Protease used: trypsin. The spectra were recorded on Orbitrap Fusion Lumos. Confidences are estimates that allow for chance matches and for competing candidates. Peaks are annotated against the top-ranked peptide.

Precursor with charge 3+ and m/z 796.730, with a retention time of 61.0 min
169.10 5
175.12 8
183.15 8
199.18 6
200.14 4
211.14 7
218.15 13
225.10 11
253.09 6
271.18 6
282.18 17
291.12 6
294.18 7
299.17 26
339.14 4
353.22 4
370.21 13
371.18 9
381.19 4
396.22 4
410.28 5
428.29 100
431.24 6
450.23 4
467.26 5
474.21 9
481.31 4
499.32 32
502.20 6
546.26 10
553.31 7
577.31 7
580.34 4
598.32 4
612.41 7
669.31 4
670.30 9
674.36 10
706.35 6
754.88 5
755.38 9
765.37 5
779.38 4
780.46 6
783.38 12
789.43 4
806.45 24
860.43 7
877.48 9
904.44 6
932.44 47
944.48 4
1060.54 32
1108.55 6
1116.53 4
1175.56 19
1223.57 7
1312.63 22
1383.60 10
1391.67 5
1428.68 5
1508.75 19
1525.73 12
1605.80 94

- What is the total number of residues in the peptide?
  Number of residues: 21.

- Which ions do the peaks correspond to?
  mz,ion
175.12,y1 +R
577.31,y5
706.35,y6 +E
932.44,y8 +PE
1060.54,y9 +K
1175.56,y10 +D
1312.63,y11 +H
1508.75,y13 +PV
754.88,y13^2
1605.80,y14 +P
225.10,b2 +HS
339.14,b3 +N
502.20,b4 +Y
670.30,b6 +PA
783.38,b7 +L
765.37,b7-H2O
474.21,a4
755.38,a7
282.18,PAL internal
294.18,PPV internal
381.19,HDK internal
431.24,PPVH internal
546.26,PPVHD internal
674.36,PPVHDK internal

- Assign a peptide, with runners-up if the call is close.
  1. HSNYPALPPVHDKPEETGPFR, probability 99%

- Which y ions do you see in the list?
  y1, y5, y6, y8, y9, y10, y11, y13 and y14.

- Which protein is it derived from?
  Uncharacterized protein (g.42293, A0A1B6GCJ7, Cuerna arida), residues 132 to 152.

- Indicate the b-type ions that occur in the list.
  b2, b3, b4, b6 and b7.